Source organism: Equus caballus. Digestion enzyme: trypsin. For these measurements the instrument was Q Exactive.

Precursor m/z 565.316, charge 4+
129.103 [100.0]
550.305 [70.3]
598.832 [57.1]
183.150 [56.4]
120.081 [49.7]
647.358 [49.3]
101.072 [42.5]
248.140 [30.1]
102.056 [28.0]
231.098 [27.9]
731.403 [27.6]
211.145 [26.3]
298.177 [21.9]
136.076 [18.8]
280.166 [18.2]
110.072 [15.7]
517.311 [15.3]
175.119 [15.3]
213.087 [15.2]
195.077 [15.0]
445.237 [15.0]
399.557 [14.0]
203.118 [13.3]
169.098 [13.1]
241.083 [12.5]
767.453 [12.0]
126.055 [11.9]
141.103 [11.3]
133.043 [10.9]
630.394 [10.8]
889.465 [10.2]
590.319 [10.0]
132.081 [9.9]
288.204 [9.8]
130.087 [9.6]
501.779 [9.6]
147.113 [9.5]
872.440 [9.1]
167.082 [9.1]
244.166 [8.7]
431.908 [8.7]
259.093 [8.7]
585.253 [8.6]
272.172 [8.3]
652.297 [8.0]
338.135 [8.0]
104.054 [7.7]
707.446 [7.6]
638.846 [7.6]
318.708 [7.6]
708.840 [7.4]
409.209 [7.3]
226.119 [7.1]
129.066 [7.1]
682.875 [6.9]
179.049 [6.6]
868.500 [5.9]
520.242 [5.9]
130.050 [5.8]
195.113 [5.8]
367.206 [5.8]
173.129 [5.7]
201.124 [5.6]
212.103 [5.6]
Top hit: EEPLSLKPAPPPISGPGYRPR, probability 0.99
Molecular formula: C103H164N28O29 | Theoretical neutral mass: 2257.2219 Da | Bonds covered: 10 of 20 | From protein: Fibrinogen beta chain (FGB, F6PH38) | Neutral mass: 2257.235 Da | Residues the ladder does not order: P3-K7, S14-R19
Fragment assignments:
102.056: a1
136.076: Y immonium
175.119: y1
212.103: internal-GPG
231.098: a2
241.083: b2-H2O
259.093: b2
272.172: y2
280.166: internal-PLS-H2O
298.177: internal-PLS
338.135: b3-H2O
367.206: y10^3+
399.557: y11^3+
431.908: y12^3+
445.237: y8^2+
501.779: y9^2+
550.305: y10^2+
590.319: y11-NH3^2+
598.832: y11^2+
638.846: y12-NH3^2+
647.358: y12^2+
682.875: y13^2+
731.403: y14^2+
872.440: y8-NH3
889.465: y8